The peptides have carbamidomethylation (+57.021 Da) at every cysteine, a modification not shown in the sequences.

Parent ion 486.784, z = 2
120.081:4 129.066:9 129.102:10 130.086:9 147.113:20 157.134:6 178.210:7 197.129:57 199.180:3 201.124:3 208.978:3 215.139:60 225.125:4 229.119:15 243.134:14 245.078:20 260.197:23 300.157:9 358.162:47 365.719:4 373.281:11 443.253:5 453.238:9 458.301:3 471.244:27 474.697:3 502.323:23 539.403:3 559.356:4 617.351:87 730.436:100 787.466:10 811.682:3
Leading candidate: EILDEIIK
ID confidence: 90%
Other candidates: EILDEILK - 10%
I/L variants: identical fragment masses.
Modified residues: none
Molecular formula: C44H77N9O15
Share of listed intensity explained: 80%
Backbone bonds with an ion: 6 of 7
Assigned peaks, assuming the first: 147.11 y_1, 260.20 y_2, 373.28 y_3, 502.32 y_4, 617.35 y_5, 730.44 y_6, 365.72 y_6 2+, 243.13 b_2, 471.24 b_4, 129.10 y_1-H2O, 130.09 y_1-NH3, 225.13 b_2-H2O, 453.24 b_4-H2O, 215.14 a_2, 443.25 a_4, 201.12 internal LD-CO, 229.12 internal LD, 245.08 internal DE, 358.16 internal LDE

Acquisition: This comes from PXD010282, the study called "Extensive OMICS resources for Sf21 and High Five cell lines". The study covers Spodoptera frugiperda and Trichoplusia ni. Experimental condition: strain: High Five; material: cells; extract: tryptic peptides, high pH reversed-phase prefractionated; method: MaxQuant Andromeda peak list, HCD FTMS. The proteins had been digested by trypsin. The software merged each recognised isotope cluster into one peak at charge 1.